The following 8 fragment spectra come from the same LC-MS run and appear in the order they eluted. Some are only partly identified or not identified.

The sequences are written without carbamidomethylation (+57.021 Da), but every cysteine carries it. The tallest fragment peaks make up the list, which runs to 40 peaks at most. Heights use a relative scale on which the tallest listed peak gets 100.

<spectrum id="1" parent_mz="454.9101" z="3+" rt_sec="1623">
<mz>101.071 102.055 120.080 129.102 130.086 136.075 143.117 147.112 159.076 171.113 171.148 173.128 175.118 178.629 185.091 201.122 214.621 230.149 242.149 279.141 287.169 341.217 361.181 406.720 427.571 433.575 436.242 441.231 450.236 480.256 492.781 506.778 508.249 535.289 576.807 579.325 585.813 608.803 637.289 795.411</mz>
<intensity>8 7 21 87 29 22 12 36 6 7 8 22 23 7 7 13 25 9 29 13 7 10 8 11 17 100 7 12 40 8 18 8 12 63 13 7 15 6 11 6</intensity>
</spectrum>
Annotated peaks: 102.055 = immonium E; 129.102 = y1-H2O; 130.086 = y1-NH3; 147.112 = y1; 214.621 = b3²⁺; 230.149 = y2-CH4SO; 279.141 = b4²⁺; 287.169 = y3-CH4SO; 406.720 = b7²⁺; 433.575 = precursor-CH4SO³⁺; 441.231 = b8-H2O²⁺; 450.236 = b8²⁺; 506.778 = b9²⁺; 535.289 = b10²⁺; 608.803 = b11²⁺; 795.411 = b7-NH3
Candidate: RRN(deam)ELAASIGM(ox)K
Est. probability: 0.90

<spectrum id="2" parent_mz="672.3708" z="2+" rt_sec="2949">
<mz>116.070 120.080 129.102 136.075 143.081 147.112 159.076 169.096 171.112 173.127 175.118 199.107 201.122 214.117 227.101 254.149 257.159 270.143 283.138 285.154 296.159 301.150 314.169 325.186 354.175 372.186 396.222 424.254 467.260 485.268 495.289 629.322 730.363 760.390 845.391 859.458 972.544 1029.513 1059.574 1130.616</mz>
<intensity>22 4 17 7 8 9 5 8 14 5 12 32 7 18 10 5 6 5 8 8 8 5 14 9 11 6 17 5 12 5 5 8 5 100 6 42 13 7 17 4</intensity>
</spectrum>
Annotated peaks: -
Candidate: unassigned

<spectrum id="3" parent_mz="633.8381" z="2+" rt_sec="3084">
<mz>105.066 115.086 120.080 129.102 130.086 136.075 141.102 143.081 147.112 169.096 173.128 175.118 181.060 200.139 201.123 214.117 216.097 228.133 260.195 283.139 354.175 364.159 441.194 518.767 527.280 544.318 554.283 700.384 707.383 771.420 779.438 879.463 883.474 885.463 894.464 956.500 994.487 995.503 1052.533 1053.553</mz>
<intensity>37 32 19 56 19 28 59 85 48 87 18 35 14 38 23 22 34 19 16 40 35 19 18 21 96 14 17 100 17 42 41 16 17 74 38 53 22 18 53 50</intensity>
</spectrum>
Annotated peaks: 175.118 = y1; 200.139 = b2; 554.283 = y5; 779.438 = y7; 879.463 = b9-H2O; 995.503 = y9
Candidate: AKADTKPGQHGR picked at isotope +1
Est. probability: 0.60
Alternatives: AAAAPGNGRASAPR (prob. 0.10)
More than one sequence is compatible with the scan.

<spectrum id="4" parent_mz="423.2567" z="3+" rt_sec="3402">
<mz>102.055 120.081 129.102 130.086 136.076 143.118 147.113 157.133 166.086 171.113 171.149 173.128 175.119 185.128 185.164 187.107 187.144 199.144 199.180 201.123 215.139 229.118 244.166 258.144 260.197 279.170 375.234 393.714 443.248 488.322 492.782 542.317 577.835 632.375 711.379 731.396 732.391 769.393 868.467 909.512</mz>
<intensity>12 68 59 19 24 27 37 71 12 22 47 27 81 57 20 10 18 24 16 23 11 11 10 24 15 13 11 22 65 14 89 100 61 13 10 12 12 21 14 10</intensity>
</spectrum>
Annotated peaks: 143.118 = AV-CO internal; 157.133 = a2; 171.113 = AV internal; 171.149 = VV-CO internal; 175.119 = y1; 185.128 = b2; 187.107 = SV internal; 199.144 = VV internal; 393.714 = y7²⁺; 443.248 = y8²⁺; 492.782 = y9²⁺; 542.317 = y10²⁺; 577.835 = y11²⁺; 769.393 = y7-NH3; 868.467 = y8-NH3
Candidate: LAVVVGSVRPN(deam)R
Est. probability: 0.98
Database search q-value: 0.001

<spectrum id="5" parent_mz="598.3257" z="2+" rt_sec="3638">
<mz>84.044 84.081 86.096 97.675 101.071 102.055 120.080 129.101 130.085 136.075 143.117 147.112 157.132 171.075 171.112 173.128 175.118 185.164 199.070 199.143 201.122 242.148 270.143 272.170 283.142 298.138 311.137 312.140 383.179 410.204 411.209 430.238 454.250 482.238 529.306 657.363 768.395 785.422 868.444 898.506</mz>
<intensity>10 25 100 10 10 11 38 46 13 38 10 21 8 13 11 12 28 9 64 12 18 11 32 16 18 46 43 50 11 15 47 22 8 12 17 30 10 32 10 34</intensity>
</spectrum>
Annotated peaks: 84.044 = immonium Q-NH3; 86.096 = immonium L/I; 101.071 = immonium Q; 171.075 = a2; 175.118 = y1; 199.070 = b2; 242.148 = LQ internal; 270.143 = a3; 272.170 = y2; 298.138 = b3; 430.238 = y4; 529.306 = y5; 657.363 = y6; 768.395 = y7-NH3; 785.422 = y7; 898.506 = y8
Candidate: (+26)-DGVLQQVGTPR
Est. probability: 0.85
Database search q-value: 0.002

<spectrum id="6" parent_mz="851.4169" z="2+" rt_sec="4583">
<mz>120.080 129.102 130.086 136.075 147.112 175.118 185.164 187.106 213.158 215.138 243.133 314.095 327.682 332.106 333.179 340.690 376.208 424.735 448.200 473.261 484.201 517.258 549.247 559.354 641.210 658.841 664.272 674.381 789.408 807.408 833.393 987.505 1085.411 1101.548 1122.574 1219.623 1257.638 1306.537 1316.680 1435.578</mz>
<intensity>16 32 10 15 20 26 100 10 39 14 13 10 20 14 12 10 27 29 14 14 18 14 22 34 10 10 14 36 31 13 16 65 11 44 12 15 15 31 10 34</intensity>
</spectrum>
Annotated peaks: -
Candidate: unidentified

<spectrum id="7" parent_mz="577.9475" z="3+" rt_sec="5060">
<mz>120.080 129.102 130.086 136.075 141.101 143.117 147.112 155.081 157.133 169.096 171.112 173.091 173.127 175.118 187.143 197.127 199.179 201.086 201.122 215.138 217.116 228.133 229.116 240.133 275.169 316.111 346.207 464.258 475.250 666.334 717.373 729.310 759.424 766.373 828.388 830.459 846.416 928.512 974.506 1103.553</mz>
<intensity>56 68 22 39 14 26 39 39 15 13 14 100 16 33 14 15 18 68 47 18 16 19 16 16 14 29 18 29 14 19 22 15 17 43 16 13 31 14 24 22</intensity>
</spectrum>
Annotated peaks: 129.102 = y1-H2O; 130.086 = y1-NH3; 147.112 = y1; 173.091 = a2; 201.086 = b2; 201.122 = y2-NH3; 229.116 = DI internal; 275.169 = y3; 316.111 = AED internal; 346.207 = y4; 475.250 = y5; 666.334 = y12²⁺; 717.373 = y7; 766.373 = y14²⁺; 846.416 = y8; 974.506 = y9; 1103.553 = y10
Candidate: AEAEDIQ(deam)KQ(deam)LEEAGAK
Est. probability: 0.98
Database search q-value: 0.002

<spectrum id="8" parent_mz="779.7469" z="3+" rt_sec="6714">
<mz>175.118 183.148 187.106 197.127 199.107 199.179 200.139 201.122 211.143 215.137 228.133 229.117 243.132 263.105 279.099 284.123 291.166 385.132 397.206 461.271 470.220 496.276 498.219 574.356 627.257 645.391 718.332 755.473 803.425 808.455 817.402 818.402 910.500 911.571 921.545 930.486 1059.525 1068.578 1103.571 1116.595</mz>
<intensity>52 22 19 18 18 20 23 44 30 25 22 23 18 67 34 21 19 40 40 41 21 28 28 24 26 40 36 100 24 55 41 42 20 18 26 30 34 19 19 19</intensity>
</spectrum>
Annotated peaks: 291.166 = y3; 461.271 = y5; 574.356 = y6; 645.391 = y7; 808.455 = y8; 910.500 = b10; 921.545 = y9; 1068.578 = y10
Candidate: APGSVITVGQAGTEM(ox)LYALGLGSK picked at isotope +1
Est. probability: 0.90
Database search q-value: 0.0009

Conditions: Cleaved with trypsin. Which instrument and fragmentation? Q Exactive Plus and HCD.